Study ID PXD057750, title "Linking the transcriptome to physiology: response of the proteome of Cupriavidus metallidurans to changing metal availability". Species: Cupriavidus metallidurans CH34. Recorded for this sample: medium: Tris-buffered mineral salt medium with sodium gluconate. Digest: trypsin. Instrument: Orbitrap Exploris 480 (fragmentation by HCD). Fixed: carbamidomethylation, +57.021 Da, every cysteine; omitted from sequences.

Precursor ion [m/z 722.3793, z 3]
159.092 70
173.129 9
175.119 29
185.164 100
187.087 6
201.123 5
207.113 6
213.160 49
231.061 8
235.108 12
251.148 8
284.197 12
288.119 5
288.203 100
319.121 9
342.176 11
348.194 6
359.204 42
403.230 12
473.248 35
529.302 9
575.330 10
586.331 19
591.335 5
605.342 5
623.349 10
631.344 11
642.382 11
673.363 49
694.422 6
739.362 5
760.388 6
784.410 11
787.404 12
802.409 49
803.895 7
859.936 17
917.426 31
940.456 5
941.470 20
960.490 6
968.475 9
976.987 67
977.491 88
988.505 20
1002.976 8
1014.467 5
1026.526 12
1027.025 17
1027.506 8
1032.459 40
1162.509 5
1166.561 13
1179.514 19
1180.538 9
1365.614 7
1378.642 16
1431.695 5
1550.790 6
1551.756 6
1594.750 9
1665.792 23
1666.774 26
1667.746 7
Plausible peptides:
1) IVAYLARPDFGTTELDDIR (0.99)
Error: -0.2 ppm | Bonds covered: 11 of 18 | Protein's organism: Cupriavidus metallidurans | Measured neutral mass: 2164.116 Da
Identified fragments: 175.119 y1, 288.203 y2, 403.230 y3, 631.344 y5, 760.388 y6, 1166.561 y10, 1378.642 y12, 859.936 y15^2+, 941.470 y16^2+, 976.987 y17^2+, 1026.526 y18^2+, 213.160 b2, 284.197 b3, 968.475 y17-17^2+, 185.164 a2, 348.194 internal AYL, 977.491 y17^2+ iso1, 1027.025 y18^2+ iso1
Likely also present: KLTADLCWFDDESLNPSR [z=3] - 359.204 y3, 473.248 y4, 586.331 y5, 642.382 b6, 673.363 y6, 802.409 b7, 917.426 y8, 1032.459 y9, 1365.614 b11